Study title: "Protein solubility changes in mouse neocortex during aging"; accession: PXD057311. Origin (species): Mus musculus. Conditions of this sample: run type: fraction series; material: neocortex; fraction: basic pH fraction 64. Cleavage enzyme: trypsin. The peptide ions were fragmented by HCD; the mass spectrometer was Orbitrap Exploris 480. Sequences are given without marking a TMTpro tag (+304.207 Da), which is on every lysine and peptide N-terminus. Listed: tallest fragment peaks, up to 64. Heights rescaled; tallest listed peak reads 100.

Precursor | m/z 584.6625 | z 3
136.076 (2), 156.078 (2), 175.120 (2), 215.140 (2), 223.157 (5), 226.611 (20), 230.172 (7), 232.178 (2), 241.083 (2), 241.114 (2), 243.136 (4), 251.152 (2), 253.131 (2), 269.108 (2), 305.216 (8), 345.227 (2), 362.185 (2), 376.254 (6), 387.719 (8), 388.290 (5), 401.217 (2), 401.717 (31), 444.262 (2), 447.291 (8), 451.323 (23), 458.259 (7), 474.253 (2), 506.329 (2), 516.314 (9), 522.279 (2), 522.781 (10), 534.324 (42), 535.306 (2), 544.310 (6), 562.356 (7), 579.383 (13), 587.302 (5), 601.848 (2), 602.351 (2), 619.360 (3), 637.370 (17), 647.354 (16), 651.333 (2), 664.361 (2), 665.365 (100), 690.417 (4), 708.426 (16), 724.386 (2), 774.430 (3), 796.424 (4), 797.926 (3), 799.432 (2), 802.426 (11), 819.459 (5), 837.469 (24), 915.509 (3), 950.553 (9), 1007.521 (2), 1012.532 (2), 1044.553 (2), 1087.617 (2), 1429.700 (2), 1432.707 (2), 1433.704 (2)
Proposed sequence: AASMHLEEQK
Est. probability: 99%
Alternative assignments: n/a
Modified residues: only the fixed ones | Elemental formula: C63[13C]14H128N16[15N]4O23S | Theoretical neutral mass: 1750.9533 Da | Error: +7.1 ppm | Bonds covered: 9 of 9 | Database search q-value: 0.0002 | From protein: Nesprin-1 (Syne1, Q6ZWR6) | Species: Mus musculus | Neutral mass: 1750.966 Da
Fragment ions: 215.140 (internal LE-CO) | 223.157 (internal HL-CO) | 241.114 (internal MH-CO) | 243.136 (internal LE) | 251.152 (internal HL) | 269.108 (internal MH) | 305.216 (whole tag) | 376.254 (b1) | 401.717 (b5++) | 447.291 (b2) | 451.323 (y1) | 458.259 (b6++) | 506.329 (a3) | 516.314 (b3-H2O) | 522.781 (b7++) | 534.324 (b3) | 535.306 (y6-H2O++) | 544.310 (y6++) | 562.356 (y2-NH3) | 579.383 (y2) | 587.302 (b8++) | 637.370 (a4) | 647.354 (b4-H2O) | 651.333 (b9++) | 665.365 (b4) | 690.417 (y3-H2O) | 708.426 (y3) | 774.430 (a5) | 802.426 (b5) | 819.459 (y4-H2O) | 837.469 (y4) | 915.509 (b6) | 950.553 (y5) | 1044.553 (b7) | 1087.617 (y6)